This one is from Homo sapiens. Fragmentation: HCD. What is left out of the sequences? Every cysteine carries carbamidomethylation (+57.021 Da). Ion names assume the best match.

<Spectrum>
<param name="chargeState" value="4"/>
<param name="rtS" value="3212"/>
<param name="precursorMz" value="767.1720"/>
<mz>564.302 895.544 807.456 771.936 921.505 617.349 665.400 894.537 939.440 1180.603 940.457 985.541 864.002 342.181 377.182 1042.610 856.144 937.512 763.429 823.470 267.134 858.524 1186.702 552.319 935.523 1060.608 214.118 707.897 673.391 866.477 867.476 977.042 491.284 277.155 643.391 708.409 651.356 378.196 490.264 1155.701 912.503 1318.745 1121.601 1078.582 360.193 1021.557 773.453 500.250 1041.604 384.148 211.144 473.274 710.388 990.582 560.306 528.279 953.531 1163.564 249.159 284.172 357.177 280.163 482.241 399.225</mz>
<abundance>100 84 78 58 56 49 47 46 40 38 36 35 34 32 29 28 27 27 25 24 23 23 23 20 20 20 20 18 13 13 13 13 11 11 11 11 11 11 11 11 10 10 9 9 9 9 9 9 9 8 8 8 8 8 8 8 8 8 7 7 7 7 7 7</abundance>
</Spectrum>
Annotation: 284.172 y2+; 342.181 internal PPF; 357.177 internal QDL; 482.241 b5-H2O+; 500.250 b5+; 552.319 internal PPFPL; 617.349 y5+; 643.391 y11++; 665.400 internal PPFPLI; 710.388 b7+; 763.429 y13-NH3++; 771.936 y13++; 807.456 y14++; 823.470 b8+; 858.524 y7+; 864.002 y15++; 912.503 y16-H2O++; 921.505 y16++; 977.042 y17-NH3++; 985.541 y17++; 1041.604 y9-NH3+; 1042.610 y9-NH3+ isotope; 1121.601 y20++; 1186.702 y10+
ID: ASPPFPLISNAQDLAQEVQTVLKPVHHK via the M+1 peak
Confidence: strong
PTMs: none; Molecular formula: C139H222N38O40; Monoisotopic mass: 3063.6506 Da; Backbone bonds with an ion: 13 of 27; Source protein: Protein PALS1 (PALS1, Q8N3R9); Protein positions: 176-203; Measured neutral mass: 3064.659 Da (M+1 peak); Stretches of unproven order: A1-F5, P6-L7, S9-A11, Q16-E17, Q19-V21, L22-K23, P24-H26, H27-K28